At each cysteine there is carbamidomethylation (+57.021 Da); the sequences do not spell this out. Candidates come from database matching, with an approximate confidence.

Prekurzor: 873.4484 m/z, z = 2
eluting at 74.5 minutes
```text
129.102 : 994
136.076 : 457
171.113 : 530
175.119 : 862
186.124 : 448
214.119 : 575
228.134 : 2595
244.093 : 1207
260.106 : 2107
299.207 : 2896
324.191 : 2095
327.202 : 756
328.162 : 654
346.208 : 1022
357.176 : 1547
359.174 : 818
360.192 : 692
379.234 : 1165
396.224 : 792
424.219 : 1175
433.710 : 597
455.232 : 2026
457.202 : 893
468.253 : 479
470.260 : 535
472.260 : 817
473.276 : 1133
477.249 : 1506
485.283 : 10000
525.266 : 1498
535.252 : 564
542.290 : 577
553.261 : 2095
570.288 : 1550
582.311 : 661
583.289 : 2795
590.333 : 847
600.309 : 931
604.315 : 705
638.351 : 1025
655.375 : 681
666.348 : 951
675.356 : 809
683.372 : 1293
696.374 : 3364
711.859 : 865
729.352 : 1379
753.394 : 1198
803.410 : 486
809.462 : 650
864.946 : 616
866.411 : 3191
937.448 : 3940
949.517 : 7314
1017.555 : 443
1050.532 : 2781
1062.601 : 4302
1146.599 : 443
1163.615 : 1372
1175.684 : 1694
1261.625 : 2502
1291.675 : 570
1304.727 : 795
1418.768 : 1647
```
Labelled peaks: 175.12 (y1) | 186.12 (internal-NV-CO) | 214.12 (internal-NV) | 260.11 (internal-MQ) | 324.19 (b3) | 359.17 (internal-VMQ) | 433.71 (y7 2+) | 455.23 (b4) | 468.25 (y4-NH3) | 472.26 (internal-LVMQ) | 485.28 (y4) | 582.31 (y10 2+) | 583.29 (b5) | 600.31 (y5) | 696.37 (b6) | 711.86 (y12 2+) | 729.35 (y6) | 809.46 (b7) | 864.95 (precursor-NH3 2+) | 866.41 (y7) | 937.45 (y8) | 1017.56 (b9) | 1050.53 (y9) | 1146.60 (b10) | 1163.62 (y10) | 1261.63 (b11) | 1291.68 (y11)
Candidates: {"(pyro)-QLVMQLLAHEDPNVR": "90%"}
Modified residues: cyclisation to pyroglutamate on the N-terminus; Chemical formula: C76H124N22O23S; Precursor mass error: -6.2 ppm; Matched intensity: 48%; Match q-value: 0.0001; Protein's organism: Psylliodes chrysocephalus; Precursor neutral mass: 1744.882 Da; Stretches of unproven order: Q1-V3, P12-V14
Probable second peptide in the scan: IGGVNEILPVYLMAQK, charge 2, m/z 872.99; its peaks: 171.11 (b2) | 228.13 (b3) | 327.20 (b4) | 346.21 (y3) | 477.25 (y4) | 570.29 (b6) | 590.33 (y5) | 683.37 (b7) | 753.39 (y6) | 949.52 (y8) | 1062.60 (y9) | 1175.68 (y10) | 1304.73 (y11) | 1418.77 (y12)

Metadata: The sample was prepared from Psylliodes chrysocephalus. Conditions of this sample: material: whole body, adult females (pool of 4). Proteins were cut into peptides with trypsin. Fragment spectra were generated by HCD and measured on Q Exactive.